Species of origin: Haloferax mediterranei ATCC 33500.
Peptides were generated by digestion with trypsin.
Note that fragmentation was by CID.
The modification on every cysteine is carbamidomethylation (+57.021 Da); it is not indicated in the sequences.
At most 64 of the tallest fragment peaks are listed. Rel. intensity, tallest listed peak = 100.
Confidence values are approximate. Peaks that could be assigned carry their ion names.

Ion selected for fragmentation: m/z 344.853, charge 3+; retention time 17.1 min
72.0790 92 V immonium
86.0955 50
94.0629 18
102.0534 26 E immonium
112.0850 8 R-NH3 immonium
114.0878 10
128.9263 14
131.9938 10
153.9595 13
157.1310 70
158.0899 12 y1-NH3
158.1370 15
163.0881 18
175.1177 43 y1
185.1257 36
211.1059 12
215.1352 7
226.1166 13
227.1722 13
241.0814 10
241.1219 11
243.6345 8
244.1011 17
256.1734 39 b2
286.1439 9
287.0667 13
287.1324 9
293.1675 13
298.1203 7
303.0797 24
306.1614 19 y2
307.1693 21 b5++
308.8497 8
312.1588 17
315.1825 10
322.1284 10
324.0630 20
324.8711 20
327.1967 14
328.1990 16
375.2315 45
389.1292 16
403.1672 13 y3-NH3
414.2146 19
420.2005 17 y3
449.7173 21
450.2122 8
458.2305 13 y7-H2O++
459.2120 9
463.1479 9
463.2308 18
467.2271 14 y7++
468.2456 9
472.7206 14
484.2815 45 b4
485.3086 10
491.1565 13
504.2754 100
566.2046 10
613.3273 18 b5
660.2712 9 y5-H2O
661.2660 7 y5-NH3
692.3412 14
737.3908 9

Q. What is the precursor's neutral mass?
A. The neutral mass is 1031.537 Da, from (m/z − 1.00728) × 3.

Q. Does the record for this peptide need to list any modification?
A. No, none to report.

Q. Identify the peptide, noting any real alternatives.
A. VRVEENMR [strong, 90%]

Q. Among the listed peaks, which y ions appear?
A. y1, y2, y3 and y7.

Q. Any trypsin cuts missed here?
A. Total missed: 1 (after R2).